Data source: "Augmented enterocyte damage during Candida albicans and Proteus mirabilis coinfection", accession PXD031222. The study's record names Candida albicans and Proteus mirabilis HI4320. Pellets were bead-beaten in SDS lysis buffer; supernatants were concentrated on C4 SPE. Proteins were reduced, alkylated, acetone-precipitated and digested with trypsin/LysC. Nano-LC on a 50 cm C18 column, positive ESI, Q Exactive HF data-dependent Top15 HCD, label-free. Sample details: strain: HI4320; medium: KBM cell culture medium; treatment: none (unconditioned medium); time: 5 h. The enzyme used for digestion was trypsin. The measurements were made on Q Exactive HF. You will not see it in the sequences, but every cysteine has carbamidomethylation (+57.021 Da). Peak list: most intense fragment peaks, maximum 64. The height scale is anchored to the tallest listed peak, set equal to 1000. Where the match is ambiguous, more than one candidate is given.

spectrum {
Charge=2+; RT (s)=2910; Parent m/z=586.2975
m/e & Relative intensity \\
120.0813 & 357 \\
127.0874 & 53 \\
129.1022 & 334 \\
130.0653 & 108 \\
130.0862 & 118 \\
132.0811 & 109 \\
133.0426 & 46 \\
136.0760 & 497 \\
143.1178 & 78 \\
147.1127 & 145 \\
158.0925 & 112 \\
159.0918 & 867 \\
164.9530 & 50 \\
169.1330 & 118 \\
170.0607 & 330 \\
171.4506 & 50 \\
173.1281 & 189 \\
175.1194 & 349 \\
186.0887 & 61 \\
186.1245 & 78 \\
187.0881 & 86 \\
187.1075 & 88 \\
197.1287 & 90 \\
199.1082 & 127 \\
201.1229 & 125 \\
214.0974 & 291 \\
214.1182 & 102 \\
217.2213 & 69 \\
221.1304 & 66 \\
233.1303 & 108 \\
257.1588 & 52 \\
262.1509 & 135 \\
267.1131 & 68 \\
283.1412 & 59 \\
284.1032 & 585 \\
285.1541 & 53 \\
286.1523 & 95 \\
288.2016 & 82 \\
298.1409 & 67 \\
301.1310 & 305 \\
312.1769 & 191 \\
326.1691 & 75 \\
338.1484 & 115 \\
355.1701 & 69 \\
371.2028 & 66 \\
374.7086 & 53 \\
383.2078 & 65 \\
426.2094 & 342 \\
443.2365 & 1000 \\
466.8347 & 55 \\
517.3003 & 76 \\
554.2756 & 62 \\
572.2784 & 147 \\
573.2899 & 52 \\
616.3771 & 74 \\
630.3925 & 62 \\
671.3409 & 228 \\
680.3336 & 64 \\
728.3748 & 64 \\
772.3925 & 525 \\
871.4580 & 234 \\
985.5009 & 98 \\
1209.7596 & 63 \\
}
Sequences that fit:
#1 WNVTVEPGNR 0.99
Elemental formula: C51H78N16O16
Precursor mass error: +1.9 ppm
Share of listed intensity explained: 52%
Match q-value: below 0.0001
Organism: Proteus mirabilis
Precursor neutral mass: 1170.580 Da
Stretches of unproven order: P7-N9
Fragment assignments: [(158.09, "y1-NH3"), (159.09, "imm. W"), (173.13, "int. VT-CO"), (175.12, "y1"), (186.12, "int. NV-CO"), (201.12, "int. VT"), (214.12, "int. NV"), (284.10, "b2-NH3"), (301.13, "b2"), (326.17, "int. VEP"), (426.21, "y4-NH3"), (443.24, "y4"), (554.28, "y5-H2O"), (572.28, "y5"), (671.34, "y6"), (772.39, "y7"), (871.46, "y8"), (985.50, "y9")]